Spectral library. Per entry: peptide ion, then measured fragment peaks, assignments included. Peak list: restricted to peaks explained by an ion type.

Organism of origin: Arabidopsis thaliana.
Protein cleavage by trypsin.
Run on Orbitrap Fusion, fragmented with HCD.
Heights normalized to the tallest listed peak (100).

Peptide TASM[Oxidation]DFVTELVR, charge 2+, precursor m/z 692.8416
- 120.081/16 (F immonium)
- 145.097/61 (a2)
- 173.092/39 (b2)
- 175.119/35 (y1)
- 242.113/21 (b3-18)
- 260.126/15 (b3)
- 274.188/10 (y2)
- 332.091/12 (internal SM[Oxidation]D-18)
- 350.102/40 (internal SM[Oxidation]D)
- 387.273/21 (y3)
- 497.169/10 (internal SM[Oxidation]DF)
- 516.315/14 (y4)
- 617.363/100 (y5)
- 716.430/69 (y6)
- 863.501/47 (y7)
- 978.526/56 (y8)
- 1061.569/14 (y9-64)
Estimated confidence: 0.99

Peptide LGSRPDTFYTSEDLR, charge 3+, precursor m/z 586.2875
- 120.080/47 (F immonium)
- 136.075/100 (Y immonium)
- 161.092/7 (internal TS-28)
- 175.119/23 (y1)
- 189.087/6 (internal TS)
- 271.176/6 (y2-17)
- 288.203/98 (y2)
- 403.231/17 (y3)
- 414.248/8 (b4)
- 532.271/14 (y4)
- 580.617/6 (parent-17^3+)
- 619.305/63 (y5)
- 626.326/21 (b6)
- 709.360/17 (b7-18)
- 720.352/83 (y6)
- 727.373/47 (b7)
- 813.876/6 (y14-17^2+)
- 822.383/12 (y14^2+)
- 822.886/20 (y14^2+ isotope)
- 846.444/21 (a8)
- 865.411/6 (y7-18)
- 874.442/65 (b8)
- 883.414/37 (y7)
- 1009.505/13 (a9)
- 1037.503/17 (b9)
Estimated confidence: 0.99

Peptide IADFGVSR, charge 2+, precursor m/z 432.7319
- 86.096/100 (L/I immonium)
- 112.087/1 (R-17 immonium)
- 120.081/6 (F immonium)
- 157.133/28 (a2)
- 158.092/2 (y1-17)
- 175.119/8 (y1)
- 185.128/14 (b2)
- 205.098/1 (internal FG)
- 235.108/5 (internal DF-28)
- 245.124/5 (y2-17)
- 262.152/3 (y2)
- 263.102/2 (internal DF)
- 300.155/8 (b3)
- 304.166/1 (internal FGV)
- 320.123/6 (internal DFG)
- 344.195/1 (y3-17)
- 361.219/2 (y3)
- 401.217/2 (y4-17)
- 418.240/19 (y4)
- 548.284/2 (y5-17)
- 565.309/48 (y5)
- 663.308/2 (y6-17)
- 680.335/43 (y6)
- 733.358/2 (y7-18)
- 751.372/34 (y7)
Estimated confidence: 0.99